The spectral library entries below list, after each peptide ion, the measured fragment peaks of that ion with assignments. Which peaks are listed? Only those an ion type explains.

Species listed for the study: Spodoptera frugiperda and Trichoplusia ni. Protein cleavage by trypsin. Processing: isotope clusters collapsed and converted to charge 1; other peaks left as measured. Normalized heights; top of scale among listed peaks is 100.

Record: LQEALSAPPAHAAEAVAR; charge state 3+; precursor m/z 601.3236
peak 175.119 I=4 <y(1)>
peak 225.124 I=5 <b(2)-NH3>
peak 242.150 I=22 <b(2)>
peak 371.195 I=4 <b(3)>
peak 442.232 I=4 <b(4)>
peak 496.775 I=3 <y(10)(2+)>
peak 580.822 I=4 <y(12)(2+)>
peak 616.336 I=3 <y(6)>
peak 687.375 I=5 <y(7)>
peak 780.919 I=4 <y(16)(2+)>
peak 824.434 I=5 <y(8)>
peak 992.536 I=17 <y(10)>
peak 1089.581 I=100 <y(11)>
peak 1247.658 I=9 <y(13)>
peak 1360.742 I=13 <y(14)>
Estimated probability: 99%